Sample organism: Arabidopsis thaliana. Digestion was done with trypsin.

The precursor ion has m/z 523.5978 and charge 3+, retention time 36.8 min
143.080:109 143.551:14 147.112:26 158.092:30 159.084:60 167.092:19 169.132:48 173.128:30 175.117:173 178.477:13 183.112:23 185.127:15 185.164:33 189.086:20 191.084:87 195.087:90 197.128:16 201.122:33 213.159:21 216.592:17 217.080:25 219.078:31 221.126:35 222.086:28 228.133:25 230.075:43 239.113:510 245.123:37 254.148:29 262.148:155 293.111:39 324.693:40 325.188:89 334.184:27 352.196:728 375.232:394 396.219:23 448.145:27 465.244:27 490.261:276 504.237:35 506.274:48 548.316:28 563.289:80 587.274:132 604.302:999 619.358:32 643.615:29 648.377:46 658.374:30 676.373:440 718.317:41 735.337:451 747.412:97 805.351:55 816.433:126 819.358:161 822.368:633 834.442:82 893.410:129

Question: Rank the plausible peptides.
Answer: {"THIPVGAASMNDISR": 0.99}

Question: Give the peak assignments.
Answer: AA internal = 143.080; y1-NH3 = 158.092; PV-CO internal = 169.132; IS-CO internal = 173.128; y1 = 175.117; IS-H2O internal = 183.112; SM-CO internal = 191.084; PV internal = 197.128; IS internal = 201.122; SM internal = 219.078; VGA internal = 228.133; ND internal = 230.075; b2 = 239.113; y2-NH3 = 245.123; PVG internal = 254.148; y2 = 262.148; b3-H2O = 334.184; b3 = 352.196; y3 = 375.232; PVGAA internal = 396.219; SMND internal = 448.145; y4 = 490.261; b5 = 548.316; y5-NH3 = 587.274; y5 = 604.302; a7 = 648.377; b7 = 676.373; y6-NH3 = 718.317; y6 = 735.337; b8 = 747.412; y7-NH3 = 805.351; b9-H2O = 816.433; y7 = 822.368; b9 = 834.442; y8 = 893.410

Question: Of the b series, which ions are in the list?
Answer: b2, b3, b5, b7, b8 and b9.